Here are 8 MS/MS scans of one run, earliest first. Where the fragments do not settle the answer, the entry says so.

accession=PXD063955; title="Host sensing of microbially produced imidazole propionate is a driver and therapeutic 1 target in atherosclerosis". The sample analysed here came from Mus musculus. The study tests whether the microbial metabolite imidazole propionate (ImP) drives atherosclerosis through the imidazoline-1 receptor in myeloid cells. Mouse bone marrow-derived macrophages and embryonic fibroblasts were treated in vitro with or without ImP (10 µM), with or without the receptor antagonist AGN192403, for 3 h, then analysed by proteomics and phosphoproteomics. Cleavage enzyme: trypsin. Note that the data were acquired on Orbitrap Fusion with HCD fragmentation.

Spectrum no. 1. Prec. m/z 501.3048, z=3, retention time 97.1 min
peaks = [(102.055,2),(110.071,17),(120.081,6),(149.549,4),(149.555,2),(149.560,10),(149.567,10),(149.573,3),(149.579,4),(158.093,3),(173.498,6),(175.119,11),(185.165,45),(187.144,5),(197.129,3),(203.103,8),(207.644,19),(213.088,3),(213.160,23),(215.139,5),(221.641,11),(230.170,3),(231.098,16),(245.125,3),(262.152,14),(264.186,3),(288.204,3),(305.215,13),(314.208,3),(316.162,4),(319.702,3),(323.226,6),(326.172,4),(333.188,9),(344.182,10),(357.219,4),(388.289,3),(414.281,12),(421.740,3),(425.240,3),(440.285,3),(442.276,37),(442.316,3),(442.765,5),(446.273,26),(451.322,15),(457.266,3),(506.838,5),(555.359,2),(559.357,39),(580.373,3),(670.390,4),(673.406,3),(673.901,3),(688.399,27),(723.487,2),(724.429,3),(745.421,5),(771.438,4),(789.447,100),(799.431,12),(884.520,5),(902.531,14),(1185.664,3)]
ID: unknown

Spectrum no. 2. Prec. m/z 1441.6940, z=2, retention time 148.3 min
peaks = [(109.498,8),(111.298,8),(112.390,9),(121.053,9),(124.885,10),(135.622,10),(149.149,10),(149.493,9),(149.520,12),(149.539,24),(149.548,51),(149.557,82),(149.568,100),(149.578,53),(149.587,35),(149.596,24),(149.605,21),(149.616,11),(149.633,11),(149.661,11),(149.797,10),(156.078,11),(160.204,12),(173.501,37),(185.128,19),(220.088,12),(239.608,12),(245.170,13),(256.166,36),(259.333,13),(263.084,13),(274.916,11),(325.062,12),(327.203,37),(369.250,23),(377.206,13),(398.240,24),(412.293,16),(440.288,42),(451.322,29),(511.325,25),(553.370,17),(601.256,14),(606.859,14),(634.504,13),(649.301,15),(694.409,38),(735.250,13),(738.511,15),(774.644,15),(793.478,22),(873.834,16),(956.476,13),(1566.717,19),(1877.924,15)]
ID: LAALALASSENSSTPEEC(cam)EEVNEK(tmtpro) 90%
Explained intensity: 26%
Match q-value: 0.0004
Species: Mus musculus
Residues whose order the peaks leave open: L1-A2, A7-T14, P15-E20, N22-E23
Assignments:
ion	m/z
y1	451.322
y3	694.409
y4	793.478
y10	1566.717
b2	185.128
b3	256.166
b4	369.250
b5	440.288
b6	553.370
a5	412.293
internal AALA	327.203

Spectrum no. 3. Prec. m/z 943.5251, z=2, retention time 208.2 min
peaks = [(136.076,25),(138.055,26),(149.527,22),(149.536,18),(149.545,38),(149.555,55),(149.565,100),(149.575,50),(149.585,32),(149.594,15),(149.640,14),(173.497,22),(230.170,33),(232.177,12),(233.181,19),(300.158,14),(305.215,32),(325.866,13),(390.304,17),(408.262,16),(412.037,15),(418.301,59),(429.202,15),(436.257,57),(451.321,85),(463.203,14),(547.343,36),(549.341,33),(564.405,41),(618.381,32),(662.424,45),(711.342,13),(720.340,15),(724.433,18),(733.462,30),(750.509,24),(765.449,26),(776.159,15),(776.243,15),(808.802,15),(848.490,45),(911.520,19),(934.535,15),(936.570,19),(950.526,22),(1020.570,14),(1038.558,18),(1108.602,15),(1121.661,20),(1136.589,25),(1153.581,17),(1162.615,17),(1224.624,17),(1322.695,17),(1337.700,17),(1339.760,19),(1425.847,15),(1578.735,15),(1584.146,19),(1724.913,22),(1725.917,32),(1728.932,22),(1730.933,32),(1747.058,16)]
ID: (tmtpro)-MLLADQGQ(deam)SWK(tmtpro) 75% or (tmtpro)-MLLADQ(deam)GQSWK(tmtpro) 25%
Assignments (first sequence):
ion	m/z
y1	451.321
y3	724.433
y6	1038.558
y7	1153.581
y8	1224.624
y9	1337.700
b1	436.257
b2	549.341
b3	662.424
b4	733.462
b5	848.490
b8	1162.615
a1	408.262
internal LAD	300.158
tag ion	305.215

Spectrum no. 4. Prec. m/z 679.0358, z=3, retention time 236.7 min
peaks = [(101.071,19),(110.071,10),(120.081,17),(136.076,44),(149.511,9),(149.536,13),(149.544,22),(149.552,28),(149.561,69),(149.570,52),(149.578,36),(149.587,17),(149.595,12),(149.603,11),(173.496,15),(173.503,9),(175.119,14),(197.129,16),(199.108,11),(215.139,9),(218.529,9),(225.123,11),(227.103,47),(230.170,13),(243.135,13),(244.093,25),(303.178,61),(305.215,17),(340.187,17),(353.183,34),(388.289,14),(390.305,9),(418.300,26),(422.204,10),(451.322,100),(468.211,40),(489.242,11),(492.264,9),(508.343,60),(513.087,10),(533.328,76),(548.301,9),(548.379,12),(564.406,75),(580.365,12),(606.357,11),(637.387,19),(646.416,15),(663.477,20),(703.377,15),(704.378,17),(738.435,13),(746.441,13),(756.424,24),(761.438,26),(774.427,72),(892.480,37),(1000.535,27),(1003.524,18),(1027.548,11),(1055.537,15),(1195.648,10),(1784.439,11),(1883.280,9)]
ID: (tmtpro)-DLLN(deam)MYIETEGK(tmtpro) 98%
Explained intensity: 28%
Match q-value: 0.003
Species: Mus musculus
Residues whose order the peaks leave open: D1-L2, I7-E8
Assignments:
ion	m/z
y1	451.322
y2	508.343
y3	637.387
y4	738.435
b2	533.328
b3	646.416
b4	761.438
b5	892.480
b6	1055.537
a6	1027.548
imm(Y)	136.076
tag ion	305.215

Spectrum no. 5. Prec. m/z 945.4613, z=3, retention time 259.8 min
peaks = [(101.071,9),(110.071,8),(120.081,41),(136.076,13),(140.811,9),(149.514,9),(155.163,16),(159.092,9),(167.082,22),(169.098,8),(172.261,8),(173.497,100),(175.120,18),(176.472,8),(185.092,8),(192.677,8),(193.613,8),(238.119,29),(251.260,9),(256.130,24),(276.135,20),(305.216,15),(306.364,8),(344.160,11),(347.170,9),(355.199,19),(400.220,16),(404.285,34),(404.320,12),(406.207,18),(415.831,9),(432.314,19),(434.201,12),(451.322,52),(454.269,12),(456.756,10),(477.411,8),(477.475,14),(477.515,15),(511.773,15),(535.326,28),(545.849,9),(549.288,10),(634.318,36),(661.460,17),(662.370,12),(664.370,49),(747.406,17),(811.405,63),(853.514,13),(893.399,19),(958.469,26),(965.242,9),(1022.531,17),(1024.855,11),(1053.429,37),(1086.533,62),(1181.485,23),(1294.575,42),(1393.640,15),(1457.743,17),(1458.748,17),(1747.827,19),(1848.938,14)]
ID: (tmtpro)-VMEM(ox)FQPSAVVLQC(cam)GSDSLSGDR as its M+1 isotope 99%
Explained intensity: 57%
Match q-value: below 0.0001
Species: Mus musculus
Residues whose order the peaks leave open: P7-V10, G15-D17, S18-L19, G21-D22
Assignments:
ion	m/z
y1	175.120
y3	347.170
y4	434.201
y6	634.318
y9	893.399
y10	1053.429
y11	1181.485
y12	1294.575
y13	1393.640
y17	1747.827
b1	404.285
b2	535.326
b3	664.370
b4	811.405
b5	958.469
b6	1086.533
b4-64	747.406
b6-64	1022.531
internal PS-18	167.082
internal PS	185.092
internal PSA-18	238.119
internal PSA	256.130
internal FQ	276.135
internal PSAV	355.199
internal PSAVV	454.269
imm(Q)	101.071
imm(F)	120.081
tag ion	305.216

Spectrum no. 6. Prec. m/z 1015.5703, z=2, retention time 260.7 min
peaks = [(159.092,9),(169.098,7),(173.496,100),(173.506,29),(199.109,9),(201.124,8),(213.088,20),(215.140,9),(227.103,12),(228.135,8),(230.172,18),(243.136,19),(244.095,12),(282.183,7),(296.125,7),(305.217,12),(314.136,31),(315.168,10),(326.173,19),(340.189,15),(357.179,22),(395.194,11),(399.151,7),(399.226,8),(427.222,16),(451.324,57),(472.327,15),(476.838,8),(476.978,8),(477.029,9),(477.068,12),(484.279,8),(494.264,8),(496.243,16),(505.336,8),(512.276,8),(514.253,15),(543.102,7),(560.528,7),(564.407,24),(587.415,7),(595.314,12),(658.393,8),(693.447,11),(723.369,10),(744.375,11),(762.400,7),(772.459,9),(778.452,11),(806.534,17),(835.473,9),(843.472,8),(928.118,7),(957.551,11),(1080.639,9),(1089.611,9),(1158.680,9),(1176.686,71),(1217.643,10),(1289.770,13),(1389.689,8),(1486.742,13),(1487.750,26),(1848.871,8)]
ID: TPDLSVQLPSADLELK(tmtpro) 99%
Explained intensity: 40%
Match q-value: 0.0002
Species: Mus musculus
Residues whose order the peaks leave open: T1-P2, V6-Q7, P9-D12
Assignments:
ion	m/z
y1	451.324
y2	564.407
y3	693.447
y4	806.534
y8	1176.686
y9	1289.770
b2	199.109
b3	314.136
b4	427.222
b5	514.253
y8-18	1158.680
b3-18	296.125
b5-18	496.243
b6-18	595.314
b7-18	723.369
a4	399.226
internal SVQ	315.168
internal PDL	326.173
internal PDLSV	512.276
tag ion	305.217

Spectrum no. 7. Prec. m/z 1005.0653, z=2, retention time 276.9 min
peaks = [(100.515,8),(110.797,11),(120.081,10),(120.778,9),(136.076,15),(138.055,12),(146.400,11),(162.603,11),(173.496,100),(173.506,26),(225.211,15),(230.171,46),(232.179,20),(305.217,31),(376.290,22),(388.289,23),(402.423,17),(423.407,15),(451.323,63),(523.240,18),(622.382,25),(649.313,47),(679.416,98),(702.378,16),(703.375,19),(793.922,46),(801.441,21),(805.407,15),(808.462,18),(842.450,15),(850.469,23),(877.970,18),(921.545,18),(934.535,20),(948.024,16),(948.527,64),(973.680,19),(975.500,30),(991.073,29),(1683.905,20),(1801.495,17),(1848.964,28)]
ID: (tmtpro)-DNN(deam)GVIGLLEPMK(tmtpro) 90% or (tmtpro)-DN(deam)NGVIGLLEPMK(tmtpro) 10%
Explained intensity: 29%
Species: Mus musculus
Residues whose order the peaks leave open: D1-N3, G4-V5, I6-G7, P11-M12
Assignments (first sequence):
ion	m/z
y1	451.323
y3	679.416
y4	808.462
y5	921.545
b3	649.313
b5	805.407
b7	975.500
tag ion	305.217

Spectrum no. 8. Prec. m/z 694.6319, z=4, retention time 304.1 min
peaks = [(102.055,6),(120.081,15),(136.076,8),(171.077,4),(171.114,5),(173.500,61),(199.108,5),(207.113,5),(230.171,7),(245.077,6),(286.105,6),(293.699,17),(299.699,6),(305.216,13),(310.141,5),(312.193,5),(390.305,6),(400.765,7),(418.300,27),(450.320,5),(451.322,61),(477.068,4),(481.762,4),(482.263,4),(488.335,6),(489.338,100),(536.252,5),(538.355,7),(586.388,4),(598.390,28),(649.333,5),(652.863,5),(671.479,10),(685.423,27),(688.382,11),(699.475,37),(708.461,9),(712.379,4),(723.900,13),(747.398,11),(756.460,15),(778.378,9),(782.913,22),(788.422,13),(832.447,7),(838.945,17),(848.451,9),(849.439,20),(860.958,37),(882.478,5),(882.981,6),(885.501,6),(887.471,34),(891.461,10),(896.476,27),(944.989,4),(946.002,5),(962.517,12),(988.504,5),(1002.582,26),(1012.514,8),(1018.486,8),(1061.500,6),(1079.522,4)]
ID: (tmtpro)-LAPITSDPTEAAAVGAVEASFK(tmtpro) with a sodium ion in place of a proton (+21.982 Da) (unlocalised) 90%
Species: Mus musculus
Assignments:
ion	m/z
y1	451.322
y2	598.390
y2^2	299.699
y3	685.423
y4	756.460
y10^2	652.863
y11^2	688.382
y12^2	723.900
y13^2	788.422
y14^2	838.945
y15^2	887.471
y16^2	944.989
y17^2	988.504
b1	418.300
b2	489.338
b3	586.388
b4	699.475
b7	1002.582
a1	390.305
a4	671.479
internal AV	171.114
internal PT	199.108
internal PIT	312.193
imm(E)	102.055
imm(F)	120.081
tag ion	305.216